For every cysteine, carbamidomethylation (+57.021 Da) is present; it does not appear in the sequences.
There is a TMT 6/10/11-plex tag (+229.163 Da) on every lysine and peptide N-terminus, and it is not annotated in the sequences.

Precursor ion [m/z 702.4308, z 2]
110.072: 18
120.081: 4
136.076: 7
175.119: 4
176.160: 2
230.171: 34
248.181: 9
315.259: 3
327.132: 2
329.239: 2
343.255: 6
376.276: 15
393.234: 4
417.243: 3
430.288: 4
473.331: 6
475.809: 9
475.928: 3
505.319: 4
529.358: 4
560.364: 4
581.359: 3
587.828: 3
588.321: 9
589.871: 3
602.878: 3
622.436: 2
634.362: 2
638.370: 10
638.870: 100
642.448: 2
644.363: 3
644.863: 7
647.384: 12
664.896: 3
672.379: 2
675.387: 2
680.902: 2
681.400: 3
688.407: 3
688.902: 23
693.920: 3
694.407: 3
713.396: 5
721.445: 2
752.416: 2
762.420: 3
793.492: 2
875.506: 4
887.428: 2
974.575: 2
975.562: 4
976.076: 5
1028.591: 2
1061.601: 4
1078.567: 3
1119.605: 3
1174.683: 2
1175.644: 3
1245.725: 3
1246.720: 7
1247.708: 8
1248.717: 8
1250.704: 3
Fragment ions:
m/z 376.276: y1
m/z 505.319: y2
m/z 634.362: y3
m/z 762.420: y4
m/z 875.506: y5
m/z 974.575: y6
m/z 1061.601: y7
m/z 343.255: b1
m/z 430.288: b2
m/z 529.358: b3
m/z 1028.591: b7
m/z 315.259: a1
m/z 693.920: p-NH3 2+
m/z 230.171: tag ion
Rank 1: ISVLQEEK [low, 60%] / LSVLQEEK [very low, 30%]
Leucine and isoleucine cannot be told apart here.
Observed mass: 1402.847 Da

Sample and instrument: Organism: Rattus norvegicus. Sample conditions: material: adenohypophysis; multiplexed conditions: negative control and GnRH (gonadorelin) treated. The protease used was trypsin. Instrument used: Q Exactive HF. Fragmentation used: HCD.